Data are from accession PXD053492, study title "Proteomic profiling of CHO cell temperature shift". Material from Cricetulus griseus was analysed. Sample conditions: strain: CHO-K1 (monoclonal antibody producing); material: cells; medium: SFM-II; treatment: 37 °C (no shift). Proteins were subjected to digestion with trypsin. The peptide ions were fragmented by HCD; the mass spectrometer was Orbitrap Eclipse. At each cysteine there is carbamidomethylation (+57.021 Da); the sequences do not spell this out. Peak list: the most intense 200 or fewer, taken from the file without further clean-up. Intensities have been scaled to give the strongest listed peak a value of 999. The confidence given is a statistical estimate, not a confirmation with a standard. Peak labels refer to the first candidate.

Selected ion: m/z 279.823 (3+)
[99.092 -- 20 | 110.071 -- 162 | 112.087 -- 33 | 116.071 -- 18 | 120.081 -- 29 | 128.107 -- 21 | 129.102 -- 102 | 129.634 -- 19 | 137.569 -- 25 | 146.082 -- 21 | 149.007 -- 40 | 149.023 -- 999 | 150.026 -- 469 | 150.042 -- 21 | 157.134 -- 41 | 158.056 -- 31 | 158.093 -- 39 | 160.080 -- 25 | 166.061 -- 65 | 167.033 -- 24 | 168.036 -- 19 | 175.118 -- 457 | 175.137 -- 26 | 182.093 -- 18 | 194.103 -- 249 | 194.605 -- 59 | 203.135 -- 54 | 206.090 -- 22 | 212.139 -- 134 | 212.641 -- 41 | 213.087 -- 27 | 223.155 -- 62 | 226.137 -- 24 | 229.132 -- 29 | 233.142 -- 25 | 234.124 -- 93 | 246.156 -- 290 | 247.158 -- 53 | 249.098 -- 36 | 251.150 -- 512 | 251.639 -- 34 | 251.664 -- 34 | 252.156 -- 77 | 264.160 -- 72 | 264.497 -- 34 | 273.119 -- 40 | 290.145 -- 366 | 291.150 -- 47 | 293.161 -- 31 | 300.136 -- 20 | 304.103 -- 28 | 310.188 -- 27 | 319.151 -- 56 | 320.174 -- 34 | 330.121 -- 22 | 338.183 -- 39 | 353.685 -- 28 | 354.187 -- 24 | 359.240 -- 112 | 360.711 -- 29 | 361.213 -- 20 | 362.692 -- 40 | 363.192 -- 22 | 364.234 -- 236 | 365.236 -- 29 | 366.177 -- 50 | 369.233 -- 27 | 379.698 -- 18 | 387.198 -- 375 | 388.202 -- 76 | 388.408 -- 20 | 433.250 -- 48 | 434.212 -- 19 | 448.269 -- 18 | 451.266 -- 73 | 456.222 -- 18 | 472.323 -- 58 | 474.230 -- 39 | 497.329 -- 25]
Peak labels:
251.150	b(2)
175.118	y(1)
387.198	y(3)
290.145	y(2)
194.103	y(3)^2
364.234	b(3)
110.071	imm(H)
252.156	b(2) 13C
388.202	y(3) 13C
451.266	b(4)
223.155	a(2)
194.605	y(3)^2 13C
291.150	y(2) 13C
362.692	y(6)^2
273.119	y(2)-NH3
474.230	y(4)
338.183	internal HIS
158.093	y(1)-NH3
320.174	internal HIS-H2O
112.087	imm(R-NH3)
365.236	b(3) 13C
353.685	y(6)-H2O^2
213.087	internal PD
233.142	b(2)-H2O
354.187	y(6)-H2O^2 13C
226.137	b(4)^2
363.192	y(6)^2 13C
456.222	y(4)-H2O
Best match: LHISPDR, probability 99%
Formula: C36H60N12O11
Bond coverage: 6 of 6
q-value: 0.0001
Species: Cricetulus griseus
Stretches of unproven order: none